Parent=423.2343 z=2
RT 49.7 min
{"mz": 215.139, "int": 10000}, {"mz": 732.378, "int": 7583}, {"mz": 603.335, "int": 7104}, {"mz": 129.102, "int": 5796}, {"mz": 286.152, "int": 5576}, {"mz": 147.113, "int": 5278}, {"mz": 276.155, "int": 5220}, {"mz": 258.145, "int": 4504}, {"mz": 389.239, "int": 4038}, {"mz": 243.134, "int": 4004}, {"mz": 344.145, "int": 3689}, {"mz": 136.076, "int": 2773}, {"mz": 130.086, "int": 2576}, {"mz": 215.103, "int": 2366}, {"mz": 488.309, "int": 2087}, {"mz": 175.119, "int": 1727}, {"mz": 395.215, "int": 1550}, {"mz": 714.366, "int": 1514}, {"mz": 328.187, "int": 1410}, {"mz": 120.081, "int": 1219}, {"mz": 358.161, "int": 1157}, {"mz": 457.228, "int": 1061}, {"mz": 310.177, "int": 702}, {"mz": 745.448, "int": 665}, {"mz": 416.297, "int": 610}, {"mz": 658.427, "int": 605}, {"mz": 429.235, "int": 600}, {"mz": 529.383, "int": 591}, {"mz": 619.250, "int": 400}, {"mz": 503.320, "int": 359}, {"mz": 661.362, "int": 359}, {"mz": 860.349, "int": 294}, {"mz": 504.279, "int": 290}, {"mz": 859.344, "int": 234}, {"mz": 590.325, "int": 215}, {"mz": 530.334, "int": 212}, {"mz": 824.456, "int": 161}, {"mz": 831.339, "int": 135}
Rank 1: LEDVIEK (almost certain, 99%)
Mods: none | Elemental formula: C37H64N8O14 | Calculated mass: 844.4542 Da | Intensity explained: 79% | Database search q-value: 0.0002 | From protein: ATP-dependent DNA/RNA helicase DHX36 (DHX36, Q9H2U1) | Observed mass: 844.454 Da | Peptide ends: one end was not made by the enzyme | Order not fixed by the main ion series: none
Identified fragments: 147.11 (y1); 276.16 (y2); 389.24 (y3); 488.31 (y4); 603.34 (y5); 732.38 (y6); 243.13 (b2); 358.16 (b3); 457.23 (b4); 129.10 (y1-H2O); 130.09 (y1-NH3); 258.15 (y2-H2O); 714.37 (y6-H2O); 215.14 (a2); 429.24 (a4); 215.10 (internal DV); 328.19 (internal DVI); 344.15 (internal EDV)

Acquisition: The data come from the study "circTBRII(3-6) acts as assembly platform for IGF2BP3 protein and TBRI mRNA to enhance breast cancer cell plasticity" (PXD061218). The specimen is from Homo sapiens. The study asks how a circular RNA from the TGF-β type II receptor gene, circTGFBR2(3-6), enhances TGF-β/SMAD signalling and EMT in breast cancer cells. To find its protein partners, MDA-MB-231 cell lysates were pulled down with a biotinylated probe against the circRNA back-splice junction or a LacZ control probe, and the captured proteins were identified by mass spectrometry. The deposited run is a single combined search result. Sample details: strain: MDA-MB-231; material: cell lysate; extract: RNA pull-down with biotinylated antisense probe, on-bead tryptic digest. The sample was digested using trypsin. The fragmentation method was HCD, and the measurements were made on Orbitrap Exploris 480.